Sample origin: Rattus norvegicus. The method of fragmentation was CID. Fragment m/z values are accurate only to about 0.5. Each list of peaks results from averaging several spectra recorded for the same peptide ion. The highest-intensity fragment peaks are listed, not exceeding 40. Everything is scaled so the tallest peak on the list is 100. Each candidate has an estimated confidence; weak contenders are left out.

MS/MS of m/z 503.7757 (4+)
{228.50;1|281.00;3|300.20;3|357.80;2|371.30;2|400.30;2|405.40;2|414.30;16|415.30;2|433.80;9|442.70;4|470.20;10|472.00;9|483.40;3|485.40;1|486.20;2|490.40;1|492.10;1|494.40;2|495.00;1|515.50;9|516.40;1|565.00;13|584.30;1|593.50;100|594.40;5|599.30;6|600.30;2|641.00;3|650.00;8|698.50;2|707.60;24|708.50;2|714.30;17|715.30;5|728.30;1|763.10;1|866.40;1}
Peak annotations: 515.50 y9 2+, 565.00 y10 2+ +V, 593.50 y11 2+ +G, 650.00 y12 2+ +L, 707.60 y13 2+ +D, 472.00 y13 3+, 470.20 b4, 599.30 b5 +E, 300.20 b5 2+, 714.30 b6 +D, 357.80 b6 2+, 414.30 b7 2+ +L, 442.70 b8 2+ +G, 641.00 y12-H2O 2+, 483.40 b9-H2O 2+, 433.80 y12 3+ or b8-H2O 2+, 600.30 b5 iso1, 715.30 b6 iso1
Top hit: RVDVEDLGVDFLTIVGHK [fairly high, 90%]
Mods: none
Chemical formula: C90H146N24O28
Source protein: Selenocysteine lyase (Scly, Q68FT9)
Protein positions: 230-247
Order taken from the database: R1-V4, D10-K18